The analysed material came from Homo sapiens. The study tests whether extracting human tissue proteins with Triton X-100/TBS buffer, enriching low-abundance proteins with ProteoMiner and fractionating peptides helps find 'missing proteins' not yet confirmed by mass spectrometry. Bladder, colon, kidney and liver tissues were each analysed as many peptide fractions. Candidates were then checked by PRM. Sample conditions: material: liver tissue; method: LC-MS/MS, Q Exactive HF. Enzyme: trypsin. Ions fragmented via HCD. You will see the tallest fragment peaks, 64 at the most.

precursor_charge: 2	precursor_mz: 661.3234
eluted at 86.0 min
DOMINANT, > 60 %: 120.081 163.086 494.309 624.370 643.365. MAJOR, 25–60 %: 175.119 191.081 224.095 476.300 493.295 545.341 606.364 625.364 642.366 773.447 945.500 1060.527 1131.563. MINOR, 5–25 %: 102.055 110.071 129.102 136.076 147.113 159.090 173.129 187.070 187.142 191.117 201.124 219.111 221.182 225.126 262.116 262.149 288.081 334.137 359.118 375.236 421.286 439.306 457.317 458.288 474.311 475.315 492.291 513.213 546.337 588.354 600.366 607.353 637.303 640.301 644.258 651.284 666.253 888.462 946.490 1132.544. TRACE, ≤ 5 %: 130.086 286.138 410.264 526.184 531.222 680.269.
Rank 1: (+43.01)-FADGDLDAVLSR
Posterior probability: 99%
Runners-up: none found
Elemental formula: C56H88N16O21
Monoisotopic mass: 1320.6310 Da
Error: +0.9 ppm
Matched intensity: 39%
Backbone bonds with an ion: 8 of 11
Taxon: Homo sapiens
Interpreted peaks:
y1: 175.12
y2: 262.15
y3: 375.24
y5: 545.34
y7: 773.45
y9: 945.50
y10: 1060.53
y11: 1131.56
b1: 191.08
b2: 262.12
y6-H2O: 642.37
b6-H2O: 644.26
a1: 163.09
GDL internal: 286.14
DGD internal: 288.08
ADGD internal: 359.12
Imm-F: 120.08